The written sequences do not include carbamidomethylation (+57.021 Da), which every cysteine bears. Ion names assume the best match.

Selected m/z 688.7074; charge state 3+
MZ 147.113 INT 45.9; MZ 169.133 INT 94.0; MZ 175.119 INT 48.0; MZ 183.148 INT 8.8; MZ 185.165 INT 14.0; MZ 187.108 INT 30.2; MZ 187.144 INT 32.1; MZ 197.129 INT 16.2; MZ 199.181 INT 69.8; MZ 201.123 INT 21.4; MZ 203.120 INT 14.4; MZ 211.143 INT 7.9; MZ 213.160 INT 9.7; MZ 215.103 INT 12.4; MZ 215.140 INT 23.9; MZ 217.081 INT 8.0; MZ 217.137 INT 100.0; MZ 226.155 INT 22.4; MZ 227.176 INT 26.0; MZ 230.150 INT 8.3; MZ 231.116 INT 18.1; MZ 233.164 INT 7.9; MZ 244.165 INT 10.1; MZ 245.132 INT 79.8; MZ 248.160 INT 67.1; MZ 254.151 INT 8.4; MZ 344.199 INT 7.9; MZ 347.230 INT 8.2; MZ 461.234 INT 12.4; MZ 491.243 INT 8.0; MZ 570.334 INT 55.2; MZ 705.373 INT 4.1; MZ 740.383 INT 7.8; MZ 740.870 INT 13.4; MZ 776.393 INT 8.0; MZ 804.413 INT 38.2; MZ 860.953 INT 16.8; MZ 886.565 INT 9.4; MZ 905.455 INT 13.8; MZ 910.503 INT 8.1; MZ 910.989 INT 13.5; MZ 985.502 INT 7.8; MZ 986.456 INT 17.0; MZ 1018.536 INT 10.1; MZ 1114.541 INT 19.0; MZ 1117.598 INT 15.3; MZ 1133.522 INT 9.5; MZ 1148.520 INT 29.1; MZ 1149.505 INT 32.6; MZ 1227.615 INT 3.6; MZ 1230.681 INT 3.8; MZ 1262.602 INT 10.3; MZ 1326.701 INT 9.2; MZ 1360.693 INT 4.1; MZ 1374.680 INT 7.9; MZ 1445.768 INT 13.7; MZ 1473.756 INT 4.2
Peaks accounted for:
y1 147.113
a2 217.137
y2-H2O 230.150
b2 245.132
y2 248.160
b3 344.199
y3 347.230
y12^2 740.383
y13^2 804.413
y14^2 860.953
y15^2 910.503
ID: IMVIKDVERDEIEFVTK (0.90)
Modified residues: none | Formula: C92H154N22O29S | Calculated mass: 2063.0973 Da | Share of listed intensity explained: 32% | Neutral mass: 2063.100 Da | Order not shown by the fragments: I1-M2, D6-F14

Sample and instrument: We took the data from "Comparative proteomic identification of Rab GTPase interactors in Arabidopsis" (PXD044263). Origin (species): Arabidopsis thaliana. Recorded for this sample: strain: Col-0; material: roots; treatment: naphthyl acetic acid; dose: 5 µM; time: 3 days after treatment (17 days growth); medium: 0.3x Murashige and Skoog, 1% sucrose, liquid; extract: anti-GFP co-immunoprecipitation of crosslinked microsomes. The protein sample was treated with trypsin for digestion. The measurements were made on Q Exactive.